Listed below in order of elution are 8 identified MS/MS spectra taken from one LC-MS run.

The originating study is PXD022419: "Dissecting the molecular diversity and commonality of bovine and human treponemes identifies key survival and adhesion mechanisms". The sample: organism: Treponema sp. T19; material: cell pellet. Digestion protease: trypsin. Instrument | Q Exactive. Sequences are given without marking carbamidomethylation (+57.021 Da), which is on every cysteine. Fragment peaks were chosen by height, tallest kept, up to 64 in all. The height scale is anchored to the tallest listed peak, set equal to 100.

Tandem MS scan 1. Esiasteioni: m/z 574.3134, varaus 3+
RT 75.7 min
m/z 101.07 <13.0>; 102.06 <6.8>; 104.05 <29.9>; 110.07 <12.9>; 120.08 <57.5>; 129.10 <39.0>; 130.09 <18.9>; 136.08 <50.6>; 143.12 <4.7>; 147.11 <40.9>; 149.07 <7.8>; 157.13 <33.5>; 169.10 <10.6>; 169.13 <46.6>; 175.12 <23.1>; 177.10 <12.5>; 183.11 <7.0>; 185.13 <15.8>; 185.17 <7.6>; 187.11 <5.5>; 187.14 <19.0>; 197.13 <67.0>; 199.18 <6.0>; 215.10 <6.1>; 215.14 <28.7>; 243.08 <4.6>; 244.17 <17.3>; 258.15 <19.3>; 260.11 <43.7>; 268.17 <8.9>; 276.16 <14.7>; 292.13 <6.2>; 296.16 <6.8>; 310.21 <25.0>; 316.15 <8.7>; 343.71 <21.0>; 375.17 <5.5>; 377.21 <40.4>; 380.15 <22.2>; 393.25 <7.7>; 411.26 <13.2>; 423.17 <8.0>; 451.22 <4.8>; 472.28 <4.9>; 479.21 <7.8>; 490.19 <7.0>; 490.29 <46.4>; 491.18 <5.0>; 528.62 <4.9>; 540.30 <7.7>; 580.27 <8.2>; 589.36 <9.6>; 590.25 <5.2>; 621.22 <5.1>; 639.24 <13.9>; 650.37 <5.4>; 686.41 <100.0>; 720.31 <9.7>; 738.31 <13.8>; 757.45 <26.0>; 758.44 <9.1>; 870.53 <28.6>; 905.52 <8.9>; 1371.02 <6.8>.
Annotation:
686.41,y6
197.13,internal-PV
136.08,Y immonium
169.13,internal-PV-CO
490.29,y4
260.11,b2
147.11,y1
377.21,y3
129.10,y1-H2O
157.13,internal-IA-CO
104.05,M immonium
215.14,internal-LT
870.53,y8
757.45,y7
310.21,internal-PVL
380.15,internal-YTD
343.71,y6(2+)
258.15,y2-H2O
187.14,internal-LT-CO
130.09,y1-NH3
185.13,internal-IA
276.16,y2
639.24,b5
738.31,b6
411.26,internal-PVLT
101.07,Q immonium
169.10,internal-AP
720.31,b6-H2O
589.36,y5
268.17,internal-APV
316.15,internal-TDV
423.17,b3
479.21,internal-YTDV
540.30,internal-PVLTE
102.06,E immonium
292.13,internal-QY
215.10,internal-DV
187.11,internal-DV-CO
472.28,y4-H2O
243.08,b2-NH3
Plausible peptides: {"MQYTDVIIAPVLTEK": "99%"}

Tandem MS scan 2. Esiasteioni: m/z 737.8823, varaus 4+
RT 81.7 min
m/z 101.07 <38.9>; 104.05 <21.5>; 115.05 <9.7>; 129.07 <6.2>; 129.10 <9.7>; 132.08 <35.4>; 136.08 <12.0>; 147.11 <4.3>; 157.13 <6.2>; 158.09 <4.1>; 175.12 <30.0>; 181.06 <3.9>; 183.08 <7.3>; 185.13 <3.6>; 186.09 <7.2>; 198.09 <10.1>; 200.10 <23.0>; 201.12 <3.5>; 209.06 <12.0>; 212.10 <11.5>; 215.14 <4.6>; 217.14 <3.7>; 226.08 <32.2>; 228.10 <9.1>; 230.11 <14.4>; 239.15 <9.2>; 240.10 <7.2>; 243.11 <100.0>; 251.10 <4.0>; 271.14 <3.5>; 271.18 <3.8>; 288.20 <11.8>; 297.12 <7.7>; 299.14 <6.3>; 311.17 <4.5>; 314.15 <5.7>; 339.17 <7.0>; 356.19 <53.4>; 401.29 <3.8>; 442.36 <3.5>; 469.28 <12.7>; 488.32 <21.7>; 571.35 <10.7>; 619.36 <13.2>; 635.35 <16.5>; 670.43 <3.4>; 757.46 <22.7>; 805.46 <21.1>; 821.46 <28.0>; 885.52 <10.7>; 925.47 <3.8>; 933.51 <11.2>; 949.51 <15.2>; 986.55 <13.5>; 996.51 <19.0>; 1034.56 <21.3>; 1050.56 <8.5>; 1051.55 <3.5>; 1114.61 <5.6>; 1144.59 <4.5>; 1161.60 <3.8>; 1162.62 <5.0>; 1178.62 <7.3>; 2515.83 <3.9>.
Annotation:
243.11,b2
356.19,b3
101.07,Q immonium
226.08,b2-NH3
175.12,y1
821.46,y7
200.10,internal-AQ
757.46,y7-CH4SO
488.32,y4
104.05,M immonium
996.51,b10-H2O
635.35,y5
949.51,y8
230.11,internal-TQ
469.28,b4
288.20,y2
212.10,internal-TQ-H2O
571.35,y5-CH4SO
885.52,y8-CH4SO
1050.56,y9
1178.62,y10
186.09,internal-AN
339.17,b3-NH3
157.13,internal-LA-CO
314.15,internal-QAN
215.14,internal-LT
158.09,y1-NH3
271.18,y2-NH3
401.29,y3
1161.60,y10-NH3
925.47,b9-H2O
185.13,internal-LA
271.14,internal-AQA
201.12,internal-SL
Plausible peptides: {"NQILTQSGTAMLAQANQQTQSVM(ox)SLLR": "90%"}

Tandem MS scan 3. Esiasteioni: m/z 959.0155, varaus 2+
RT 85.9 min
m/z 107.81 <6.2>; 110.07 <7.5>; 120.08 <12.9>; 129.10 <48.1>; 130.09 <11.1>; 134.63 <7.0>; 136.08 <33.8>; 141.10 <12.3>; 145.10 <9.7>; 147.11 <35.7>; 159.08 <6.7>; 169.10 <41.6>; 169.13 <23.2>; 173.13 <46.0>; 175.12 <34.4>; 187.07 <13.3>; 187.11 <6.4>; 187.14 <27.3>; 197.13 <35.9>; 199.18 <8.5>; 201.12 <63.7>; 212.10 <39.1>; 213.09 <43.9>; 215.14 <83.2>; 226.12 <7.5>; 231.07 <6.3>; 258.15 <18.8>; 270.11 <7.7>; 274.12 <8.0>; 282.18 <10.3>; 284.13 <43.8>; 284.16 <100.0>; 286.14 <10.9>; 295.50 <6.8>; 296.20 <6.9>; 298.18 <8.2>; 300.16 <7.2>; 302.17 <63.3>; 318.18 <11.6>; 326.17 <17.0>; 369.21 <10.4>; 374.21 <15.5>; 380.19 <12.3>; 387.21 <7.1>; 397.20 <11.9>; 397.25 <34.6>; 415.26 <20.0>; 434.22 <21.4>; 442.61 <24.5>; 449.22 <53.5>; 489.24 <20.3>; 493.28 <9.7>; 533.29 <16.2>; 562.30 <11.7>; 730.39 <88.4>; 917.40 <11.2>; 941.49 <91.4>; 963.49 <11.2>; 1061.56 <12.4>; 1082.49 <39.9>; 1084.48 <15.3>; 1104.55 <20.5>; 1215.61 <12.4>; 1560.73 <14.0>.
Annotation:
284.16,b3-H2O
941.49,y9
730.39,y7
215.14,internal-LT
201.12,b2
302.17,b3
449.22,y4
129.10,y1-H2O
173.13,a2
169.10,internal-PA
212.10,internal-PN
197.13,internal-LT-H2O
147.11,y1
397.25,b4-H2O
136.08,Y immonium
187.14,internal-LT-CO
1104.55,y10
415.26,b4
187.07,internal-GE
380.19,internal-PNPA
141.10,internal-PA-CO
562.30,y5
318.18,y3
130.09,y1-NH3
286.14,internal-GEV
282.18,internal-PAI
493.28,internal-PNPAI
300.16,internal-LGE
159.08,internal-GE-CO
Plausible peptides: {"SLTLLGEVYPNPAIMGNK": "99%"}

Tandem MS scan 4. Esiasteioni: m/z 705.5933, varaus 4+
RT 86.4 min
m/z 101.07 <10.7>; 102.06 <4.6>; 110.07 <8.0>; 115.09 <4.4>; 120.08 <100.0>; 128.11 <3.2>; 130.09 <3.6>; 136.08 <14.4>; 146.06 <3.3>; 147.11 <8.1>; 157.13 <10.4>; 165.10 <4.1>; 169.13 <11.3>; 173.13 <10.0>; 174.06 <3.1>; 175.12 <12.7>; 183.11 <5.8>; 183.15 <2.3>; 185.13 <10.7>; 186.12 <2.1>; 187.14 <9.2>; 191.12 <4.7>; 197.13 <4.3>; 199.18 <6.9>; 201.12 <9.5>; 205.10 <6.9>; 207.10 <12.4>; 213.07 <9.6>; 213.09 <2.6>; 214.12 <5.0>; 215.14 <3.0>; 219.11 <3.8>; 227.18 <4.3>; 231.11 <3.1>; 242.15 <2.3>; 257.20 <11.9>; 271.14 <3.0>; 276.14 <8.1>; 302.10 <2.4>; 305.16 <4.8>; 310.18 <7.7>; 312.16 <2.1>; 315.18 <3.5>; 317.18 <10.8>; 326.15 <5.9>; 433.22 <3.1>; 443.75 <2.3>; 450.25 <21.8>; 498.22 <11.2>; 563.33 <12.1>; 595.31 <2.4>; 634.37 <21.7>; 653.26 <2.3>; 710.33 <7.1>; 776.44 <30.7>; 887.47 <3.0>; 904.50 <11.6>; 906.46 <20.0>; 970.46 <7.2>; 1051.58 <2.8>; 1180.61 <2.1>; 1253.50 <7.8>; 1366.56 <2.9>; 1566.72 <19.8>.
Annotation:
120.08,F immonium
776.44,y8
450.25,y4
634.37,y6
1566.72,b15
175.12,y1
563.33,y5
904.50,y9
101.07,Q immonium
185.13,internal-AI
157.13,internal-AI-CO
187.14,a2
276.14,internal-FQ
110.07,H immonium
214.12,internal-AAA
305.16,y2-NH3
191.12,internal-AF-CO
197.13,b2-H2O
219.11,internal-AF
433.22,y4-NH3
887.47,y9-NH3
271.14,internal-QAA
215.14,b2
1051.58,y10
242.15,internal-AIG
312.16,internal-PVD
Plausible peptides: {"ITINDGQSHPVDSSDMAFQAAAIGAFR": "90%"}

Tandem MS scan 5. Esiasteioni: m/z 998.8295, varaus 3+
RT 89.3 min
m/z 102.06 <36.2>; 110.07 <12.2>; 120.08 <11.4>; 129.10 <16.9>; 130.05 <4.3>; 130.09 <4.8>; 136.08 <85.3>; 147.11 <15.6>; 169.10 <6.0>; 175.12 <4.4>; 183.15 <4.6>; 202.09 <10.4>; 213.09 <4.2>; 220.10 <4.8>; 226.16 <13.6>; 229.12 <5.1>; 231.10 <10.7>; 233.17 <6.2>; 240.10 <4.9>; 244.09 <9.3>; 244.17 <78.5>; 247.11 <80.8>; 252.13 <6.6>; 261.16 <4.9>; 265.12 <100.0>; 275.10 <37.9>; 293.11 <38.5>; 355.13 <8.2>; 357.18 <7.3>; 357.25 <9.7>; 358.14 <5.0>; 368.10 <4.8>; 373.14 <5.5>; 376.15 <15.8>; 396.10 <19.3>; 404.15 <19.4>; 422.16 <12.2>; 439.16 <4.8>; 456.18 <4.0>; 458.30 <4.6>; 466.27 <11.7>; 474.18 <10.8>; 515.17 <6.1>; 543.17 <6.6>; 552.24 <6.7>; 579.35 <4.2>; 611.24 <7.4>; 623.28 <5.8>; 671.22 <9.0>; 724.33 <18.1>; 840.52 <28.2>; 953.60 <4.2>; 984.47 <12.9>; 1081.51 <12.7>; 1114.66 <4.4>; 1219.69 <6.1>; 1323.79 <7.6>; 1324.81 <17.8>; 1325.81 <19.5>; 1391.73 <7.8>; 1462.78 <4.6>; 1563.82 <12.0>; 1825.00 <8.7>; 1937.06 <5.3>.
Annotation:
265.12,a2
136.08,Y immonium
244.17,y2
293.11,b2
275.10,b2-H2O
102.06,a1
840.52,y8
404.15,b3-H2O
129.10,y1-H2O
147.11,y1
226.16,y2-H2O
422.16,b3
110.07,H immonium
1563.82,y15
120.08,F immonium
474.18,internal-TEQD
231.10,internal-TE
357.25,y3
244.09,internal-QD
355.13,internal-EQD-H2O
1391.73,y13
357.18,internal-QDI
233.17,internal-IF-CO
1219.69,y11
169.10,internal-PA
373.14,internal-EQD
1937.06,y18
229.12,internal-DI
261.16,internal-IF
439.16,internal-GDHE
130.09,y1-NH3
458.30,y4
1462.78,y14
953.60,y9
213.09,internal-TE-H2O
456.18,internal-YEY
Plausible peptides: {"EYEYTEQDIFITAGDHEIPATLTLPK": "99%"}

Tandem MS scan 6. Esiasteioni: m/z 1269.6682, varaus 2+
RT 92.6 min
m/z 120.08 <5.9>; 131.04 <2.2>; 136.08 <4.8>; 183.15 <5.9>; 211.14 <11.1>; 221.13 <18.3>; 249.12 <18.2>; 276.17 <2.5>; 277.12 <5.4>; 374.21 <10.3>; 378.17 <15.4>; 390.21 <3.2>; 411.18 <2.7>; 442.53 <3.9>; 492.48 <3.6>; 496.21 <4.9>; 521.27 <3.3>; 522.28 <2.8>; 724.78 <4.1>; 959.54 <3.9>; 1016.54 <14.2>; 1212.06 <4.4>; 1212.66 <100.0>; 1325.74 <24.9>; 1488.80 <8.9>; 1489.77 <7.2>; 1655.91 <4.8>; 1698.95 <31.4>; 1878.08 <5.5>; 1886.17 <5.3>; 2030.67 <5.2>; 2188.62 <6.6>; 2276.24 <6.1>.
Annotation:
1212.66,y12
1698.95,y16
1325.74,y13
221.13,a2
249.12,b2
378.17,b3
1016.54,y10
211.14,internal-PI
374.21,internal-YPI
1488.80,y14
183.15,internal-PI-CO
120.08,F immonium
277.12,internal-FE
136.08,Y immonium
521.27,y5
390.21,internal-FEL
276.17,y2
Plausible peptides: {"TFELADYPIYLPVGPEIVTGSTR": "90%"}

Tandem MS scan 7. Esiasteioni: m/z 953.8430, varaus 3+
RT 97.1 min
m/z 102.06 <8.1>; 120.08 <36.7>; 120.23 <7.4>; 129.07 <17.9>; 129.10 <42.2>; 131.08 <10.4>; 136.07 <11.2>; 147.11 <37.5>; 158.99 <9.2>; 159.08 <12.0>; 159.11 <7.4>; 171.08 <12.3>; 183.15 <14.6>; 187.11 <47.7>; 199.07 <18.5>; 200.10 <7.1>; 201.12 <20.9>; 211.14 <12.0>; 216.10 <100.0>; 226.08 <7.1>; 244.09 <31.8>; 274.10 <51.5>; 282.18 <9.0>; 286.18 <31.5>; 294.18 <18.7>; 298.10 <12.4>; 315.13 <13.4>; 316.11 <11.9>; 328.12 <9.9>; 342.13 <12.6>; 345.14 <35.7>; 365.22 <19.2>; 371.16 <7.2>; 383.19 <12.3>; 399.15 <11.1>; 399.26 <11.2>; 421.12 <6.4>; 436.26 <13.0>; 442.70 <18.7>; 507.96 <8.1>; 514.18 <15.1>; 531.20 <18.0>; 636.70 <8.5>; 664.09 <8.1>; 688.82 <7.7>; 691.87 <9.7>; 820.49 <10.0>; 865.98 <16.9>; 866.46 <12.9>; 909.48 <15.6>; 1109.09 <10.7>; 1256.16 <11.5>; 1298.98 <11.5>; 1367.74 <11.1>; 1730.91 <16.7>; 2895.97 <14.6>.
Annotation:
216.10,b2
129.10,y1-H2O
147.11,y1
120.08,F immonium
345.14,b3
286.18,internal-SVV
365.22,y3
294.18,y2
199.07,b2-NH3
531.20,b5
865.98,y16(2+)
514.18,b5-NH3
315.13,internal-NEA
436.26,y4
342.13,internal-PED
298.10,internal-EAD-H2O
316.11,internal-EAD
399.26,internal-ISVV
399.15,b4-NH3
820.49,y8
328.12,b3-NH3
102.06,E immonium
Plausible peptides: {"TNEADISVVLSPEDAQKLESALLAAFK": "90%"}

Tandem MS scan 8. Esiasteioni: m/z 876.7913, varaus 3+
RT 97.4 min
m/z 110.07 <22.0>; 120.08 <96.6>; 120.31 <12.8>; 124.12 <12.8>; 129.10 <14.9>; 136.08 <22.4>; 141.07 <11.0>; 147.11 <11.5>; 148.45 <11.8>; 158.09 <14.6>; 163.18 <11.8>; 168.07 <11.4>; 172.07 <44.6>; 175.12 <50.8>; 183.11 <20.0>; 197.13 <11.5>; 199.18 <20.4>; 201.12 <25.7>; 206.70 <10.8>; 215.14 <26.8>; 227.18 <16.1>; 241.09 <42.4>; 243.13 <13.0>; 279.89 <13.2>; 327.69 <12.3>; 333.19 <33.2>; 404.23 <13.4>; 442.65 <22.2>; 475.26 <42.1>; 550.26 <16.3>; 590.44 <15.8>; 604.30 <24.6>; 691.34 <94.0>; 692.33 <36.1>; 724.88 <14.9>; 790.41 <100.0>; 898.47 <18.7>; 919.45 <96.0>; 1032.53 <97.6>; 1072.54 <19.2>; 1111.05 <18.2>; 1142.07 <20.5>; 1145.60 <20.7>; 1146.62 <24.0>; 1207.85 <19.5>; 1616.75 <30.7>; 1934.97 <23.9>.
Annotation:
790.41,y8
1032.53,y10
919.45,y9
691.34,y7
175.12,y1
172.07,b2
241.09,b3-H2O
475.26,y5
333.19,y3
215.14,internal-TI
604.30,y6
1145.60,y11
199.18,internal-LL-CO
898.47,y19-H2O(2+)
227.18,internal-LL
158.09,y1-NH3
404.23,y4
243.13,internal-LE
197.13,internal-TI-H2O
Plausible peptides: {"GNSVGTIADVVEGGGGLLLEVSEAATGR": "90%"}